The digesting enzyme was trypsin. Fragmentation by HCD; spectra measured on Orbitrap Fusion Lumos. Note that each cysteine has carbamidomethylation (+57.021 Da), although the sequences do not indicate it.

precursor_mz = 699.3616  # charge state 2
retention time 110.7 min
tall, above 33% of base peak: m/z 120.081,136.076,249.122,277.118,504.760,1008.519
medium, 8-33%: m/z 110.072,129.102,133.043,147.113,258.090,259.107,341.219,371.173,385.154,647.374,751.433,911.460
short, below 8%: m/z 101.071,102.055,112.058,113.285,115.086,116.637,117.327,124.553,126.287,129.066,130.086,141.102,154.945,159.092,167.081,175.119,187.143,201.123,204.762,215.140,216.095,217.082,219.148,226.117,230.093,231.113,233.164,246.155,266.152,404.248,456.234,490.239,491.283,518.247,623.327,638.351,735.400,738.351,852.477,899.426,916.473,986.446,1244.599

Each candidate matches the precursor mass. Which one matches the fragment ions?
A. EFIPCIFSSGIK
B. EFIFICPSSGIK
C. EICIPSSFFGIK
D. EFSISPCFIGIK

A, peptide EFIPCIFSSGIK. Series b and y, matched ions: 10 for A, 6 for B, 1 for C and 2 for D.

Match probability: 0.99
Fragment annotation: 102.055 a1, 120.081 Imm-F, 129.102 y1-H2O, 130.086 y1-NH3, 133.043 Imm-C(cam), 147.113 y1, 230.093 PC-CO internal, 249.122 a2, 258.090 PC internal, 259.107 b2-H2O, 277.118 b2, 371.173 IPC internal, 404.248 y4, 456.234 y8(2+), 491.283 y5, 504.760 y9(2+), 638.351 y6, 751.433 y7, 911.460 y8, 1008.519 y9